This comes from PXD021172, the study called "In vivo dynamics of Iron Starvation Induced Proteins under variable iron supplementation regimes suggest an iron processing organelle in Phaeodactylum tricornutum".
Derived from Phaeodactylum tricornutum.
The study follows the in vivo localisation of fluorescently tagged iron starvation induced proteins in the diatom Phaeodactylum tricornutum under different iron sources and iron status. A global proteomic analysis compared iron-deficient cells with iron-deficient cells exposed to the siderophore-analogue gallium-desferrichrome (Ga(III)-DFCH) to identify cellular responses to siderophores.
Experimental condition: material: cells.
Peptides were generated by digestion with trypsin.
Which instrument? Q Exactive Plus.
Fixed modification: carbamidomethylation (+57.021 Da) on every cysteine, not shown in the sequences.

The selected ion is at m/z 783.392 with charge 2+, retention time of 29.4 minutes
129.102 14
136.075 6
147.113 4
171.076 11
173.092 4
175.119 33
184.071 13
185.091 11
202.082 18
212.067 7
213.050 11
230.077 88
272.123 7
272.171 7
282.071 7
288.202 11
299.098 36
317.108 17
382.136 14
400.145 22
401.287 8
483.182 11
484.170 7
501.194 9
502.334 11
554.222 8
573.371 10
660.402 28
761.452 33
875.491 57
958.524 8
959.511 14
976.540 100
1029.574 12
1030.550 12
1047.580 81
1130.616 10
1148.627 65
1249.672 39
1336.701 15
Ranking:
#1 NDSTTATNTSATILR, probability 0.99
Monoisotopic mass: 1564.7693 Da
Cleavages seen: 13 of 14
Protein: EF-hand domain-containing protein (PTTT1_LOCUS5590, A0A8J9S0D0)
Protein positions: 120-134
Organism: Phaeodactylum tricornutum
Neutral mass: 1564.769 Da
Order not fixed by the main ion series: N1-D2
Ion assignments: 173.09 internal-TA, 175.12 y1, 202.08 a2, 212.07 b2-H2O, 213.05 b2-NH3, 230.08 b2, 288.20 y2, 299.10 b3-H2O, 317.11 b3, 400.15 b4-H2O, 401.29 y3, 501.19 b5-H2O, 502.33 y4, 573.37 y5, 660.40 y6, 761.45 y7, 875.49 y8, 958.52 y9-H2O, 959.51 y9-NH3, 976.54 y9, 1029.57 y10-H2O, 1030.55 y10-NH3, 1047.58 y10, 1130.62 y11-H2O, 1148.63 y11, 1249.67 y12, 1336.70 y13